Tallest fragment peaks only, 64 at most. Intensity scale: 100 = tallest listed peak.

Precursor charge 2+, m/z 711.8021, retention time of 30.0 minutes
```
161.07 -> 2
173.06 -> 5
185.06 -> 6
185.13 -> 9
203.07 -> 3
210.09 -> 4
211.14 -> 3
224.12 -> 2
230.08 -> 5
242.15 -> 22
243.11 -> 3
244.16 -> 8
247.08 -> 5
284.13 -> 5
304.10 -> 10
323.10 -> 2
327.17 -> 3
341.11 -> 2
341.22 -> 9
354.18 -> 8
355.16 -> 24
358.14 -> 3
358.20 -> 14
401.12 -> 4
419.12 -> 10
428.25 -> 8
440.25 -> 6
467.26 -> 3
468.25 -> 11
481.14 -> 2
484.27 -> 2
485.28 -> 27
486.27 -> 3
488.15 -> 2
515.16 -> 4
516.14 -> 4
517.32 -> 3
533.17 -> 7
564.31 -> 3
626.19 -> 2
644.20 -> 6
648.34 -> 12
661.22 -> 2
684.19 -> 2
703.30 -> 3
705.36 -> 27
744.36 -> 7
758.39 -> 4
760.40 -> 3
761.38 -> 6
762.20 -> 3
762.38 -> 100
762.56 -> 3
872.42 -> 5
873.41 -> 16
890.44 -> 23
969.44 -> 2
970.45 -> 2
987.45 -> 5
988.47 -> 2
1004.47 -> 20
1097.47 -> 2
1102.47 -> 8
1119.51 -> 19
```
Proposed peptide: DGMDNQGGYGSVGR[Label:13C(6)15N(4)]
Estimated confidence: very strong
PTMs: a heavy SILAC label on R14; Chemical formula: C49[13C]6H85N15[15N]4O23S; Monoisotopic mass: 1421.5869 Da; Error: +1.9 ppm; Bond coverage: 12 of 13; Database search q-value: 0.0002; From protein: Heterogeneous nuclear ribonucleoprotein H3 (HNRNPH3, P31942); Protein positions: 288-301; Order not shown by the fragments: D1-G2
Peak assignments: 173.06 -> b2 | 185.13 -> y1 | 230.08 -> internal DN | 242.15 -> y2 | 243.11 -> internal NQ | 247.08 -> internal MD | 304.10 -> b3 | 341.22 -> y3 | 401.12 -> b4-H2O | 419.12 -> b4 | 428.25 -> y4 | 467.26 -> y5-H2O | 468.25 -> y5-NH3 | 485.28 -> y5 | 516.14 -> b5-NH3 | 533.17 -> b5 | 644.20 -> b6-NH3 | 648.34 -> y6 | 661.22 -> b6 | 703.30 -> prec-NH3 2+ | 705.36 -> y7 | 744.36 -> y8-H2O | 762.38 -> y8 | 872.42 -> y9-H2O | 873.41 -> y9-NH3 | 890.44 -> y9 | 987.45 -> y10-NH3 | 1004.47 -> y10 | 1102.47 -> y11-NH3 | 1119.51 -> y11

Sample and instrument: The sample material stems from Homo sapiens. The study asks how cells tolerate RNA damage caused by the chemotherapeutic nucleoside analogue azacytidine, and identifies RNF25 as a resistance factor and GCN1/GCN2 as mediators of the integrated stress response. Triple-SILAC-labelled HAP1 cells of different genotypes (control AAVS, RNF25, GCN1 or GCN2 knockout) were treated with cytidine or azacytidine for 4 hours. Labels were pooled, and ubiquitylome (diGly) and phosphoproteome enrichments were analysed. Experimental condition: strain: HAP1; material: cells; dose: 5 µM; time: 4 hours; extract: diGly (ubiquitin remnant) peptide enrichment. Protein digestion was performed with trypsin. Which instrument and fragmentation? Q Exactive Plus and HCD.